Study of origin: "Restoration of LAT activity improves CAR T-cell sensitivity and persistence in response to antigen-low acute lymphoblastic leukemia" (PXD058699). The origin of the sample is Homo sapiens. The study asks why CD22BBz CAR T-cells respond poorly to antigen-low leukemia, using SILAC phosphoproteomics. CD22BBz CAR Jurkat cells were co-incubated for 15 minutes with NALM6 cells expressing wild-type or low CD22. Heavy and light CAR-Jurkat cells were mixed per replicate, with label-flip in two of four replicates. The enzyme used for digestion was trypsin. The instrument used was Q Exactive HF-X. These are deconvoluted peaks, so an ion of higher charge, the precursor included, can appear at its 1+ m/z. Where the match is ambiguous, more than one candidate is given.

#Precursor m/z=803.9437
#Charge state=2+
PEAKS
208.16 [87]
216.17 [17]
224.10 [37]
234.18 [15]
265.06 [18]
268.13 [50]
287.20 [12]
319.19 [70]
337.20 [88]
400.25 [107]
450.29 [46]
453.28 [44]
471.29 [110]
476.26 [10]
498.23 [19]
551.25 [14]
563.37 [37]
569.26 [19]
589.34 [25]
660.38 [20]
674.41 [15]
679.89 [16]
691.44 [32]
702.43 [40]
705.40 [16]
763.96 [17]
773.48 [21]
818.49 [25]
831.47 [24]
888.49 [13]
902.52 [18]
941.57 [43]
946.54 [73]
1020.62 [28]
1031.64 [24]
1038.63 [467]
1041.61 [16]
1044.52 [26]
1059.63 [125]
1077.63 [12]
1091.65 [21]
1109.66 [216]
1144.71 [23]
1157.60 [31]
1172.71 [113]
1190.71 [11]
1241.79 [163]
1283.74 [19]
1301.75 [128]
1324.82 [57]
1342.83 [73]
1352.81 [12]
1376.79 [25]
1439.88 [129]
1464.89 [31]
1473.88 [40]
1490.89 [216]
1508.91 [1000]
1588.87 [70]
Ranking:
1. S(ph)PTK(+4)APHLQLIEGK(+4)	secure, 99%
Modifications: phosphorylation on S1, a SILAC label on K4 and a SILAC label on K14 | Error: -0.2 ppm | Explained intensity: 60% | From protein: Band 4.1-like protein 2 (EPB41L2, O43491) | Species: Homo sapiens | Measured neutral mass: 1605.873 Da | Stretches of unproven order: H7-L8, G13-K14
Matched peaks: 208.16 y2+, 337.20 y3+, 450.29 y4+, 563.37 y5+, 691.44 y6+, 941.57 y8+, 471.29 y8++, 1038.63 y9+, 1109.66 y10+, 1241.79 y11+, 1342.83 y12+, 1439.88 y13+, 265.06 b2+, 498.23 b4+, 569.26 b5+, 1044.52 b9+, 1157.60 b10+, 319.19 y3-H2O+, 1020.62 y9-H2O+, 1091.65 y10-H2O+, 1324.82 y12-H2O+, 268.13 b3-H3PO4+, 400.25 b4-H3PO4+, 551.25 b5-H2O+, 705.40 b7-H3PO4+, 818.49 b8-H3PO4+, 946.54 b9-H3PO4+, 1059.63 b10-H3PO4+, 1172.71 b11-H3PO4+, 1301.75 b12-H3PO4+, 679.89 b13-H3PO4++, 216.17 internal TK(+4)-H2O, 234.18 internal TK(+4), 476.26 internal PHLQ, 589.34 internal PHLQL, 702.43 internal PHLQLI